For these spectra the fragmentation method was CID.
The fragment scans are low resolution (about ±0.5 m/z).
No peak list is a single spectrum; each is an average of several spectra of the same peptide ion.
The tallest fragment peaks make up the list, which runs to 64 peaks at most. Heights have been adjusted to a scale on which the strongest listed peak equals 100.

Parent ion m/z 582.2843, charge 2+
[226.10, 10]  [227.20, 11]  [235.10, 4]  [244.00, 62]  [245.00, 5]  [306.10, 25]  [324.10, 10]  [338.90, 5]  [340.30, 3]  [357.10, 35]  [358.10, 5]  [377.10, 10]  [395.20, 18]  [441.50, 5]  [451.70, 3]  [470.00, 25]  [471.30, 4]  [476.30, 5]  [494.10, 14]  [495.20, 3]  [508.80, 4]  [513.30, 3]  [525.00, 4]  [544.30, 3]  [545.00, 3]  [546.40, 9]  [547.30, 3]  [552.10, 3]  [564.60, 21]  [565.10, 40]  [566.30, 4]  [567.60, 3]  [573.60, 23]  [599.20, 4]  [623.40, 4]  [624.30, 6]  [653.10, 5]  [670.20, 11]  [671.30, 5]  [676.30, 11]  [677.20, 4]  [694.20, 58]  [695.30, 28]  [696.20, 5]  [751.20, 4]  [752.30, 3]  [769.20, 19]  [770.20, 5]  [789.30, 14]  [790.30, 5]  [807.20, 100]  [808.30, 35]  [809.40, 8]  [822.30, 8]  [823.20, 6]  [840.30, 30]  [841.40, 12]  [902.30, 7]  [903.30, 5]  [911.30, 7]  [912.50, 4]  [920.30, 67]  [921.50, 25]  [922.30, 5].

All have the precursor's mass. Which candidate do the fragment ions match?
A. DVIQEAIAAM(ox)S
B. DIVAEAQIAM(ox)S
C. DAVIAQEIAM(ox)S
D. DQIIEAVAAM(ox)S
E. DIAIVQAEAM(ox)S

It's D: DQIIEAVAAM(ox)S.

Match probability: 99%
Peak annotations: y3 324.10 | y5 494.10 | y6 565.10 | y7 694.20 | y8 807.20 | y9 920.30 | b2 244.00 | b3 357.10 | b4 470.00 | b5 599.20 | b6 670.20 | b7 769.20 | b8 840.30 | b9 911.30 | y4-H2O 377.10 | y8-H2O 789.30 | y9-H2O 902.30 | b2-H2O 226.10 | b6-NH3 653.10 | b7-H2O 751.20 | b8-H2O 822.30 | b3 13C 358.10 | y5 13C 495.20 | b6 13C 671.30 | y7 13C 695.30 | b7 13C 770.20 | y8-H2O 13C 790.30 | y8 13C 808.30 | b8 13C 841.40 | y9-H2O 13C 903.30